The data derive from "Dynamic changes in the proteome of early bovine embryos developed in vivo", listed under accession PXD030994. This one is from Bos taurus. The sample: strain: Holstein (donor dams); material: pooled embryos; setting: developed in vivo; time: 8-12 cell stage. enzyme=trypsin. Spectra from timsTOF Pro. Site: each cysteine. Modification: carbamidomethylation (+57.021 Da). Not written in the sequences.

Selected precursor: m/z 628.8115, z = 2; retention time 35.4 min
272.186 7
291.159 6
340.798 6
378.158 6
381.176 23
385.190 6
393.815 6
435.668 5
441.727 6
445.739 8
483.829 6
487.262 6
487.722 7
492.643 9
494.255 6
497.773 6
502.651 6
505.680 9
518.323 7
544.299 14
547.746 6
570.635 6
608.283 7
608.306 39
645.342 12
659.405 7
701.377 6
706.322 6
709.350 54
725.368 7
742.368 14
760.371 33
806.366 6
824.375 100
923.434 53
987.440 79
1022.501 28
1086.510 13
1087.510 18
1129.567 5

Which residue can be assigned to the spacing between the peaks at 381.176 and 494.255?
The gap comes to 113.079. The residue that fits is leucine or isoleucine (L/I), residue mass 113.084.

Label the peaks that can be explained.
y3 = 381.176; y4 = 494.255; y6 = 608.306; b7 = 706.322; y7 = 709.350; y8-H2O = 806.366; y8 = 824.375; y9-CH4SO = 923.434; y9 = 987.440; y10-CH4SO = 1022.501; y10 = 1086.510; y10 iso1 = 1087.510

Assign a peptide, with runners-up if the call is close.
{"GIVYDTGGLSM[Oxidation]K": "very strong"}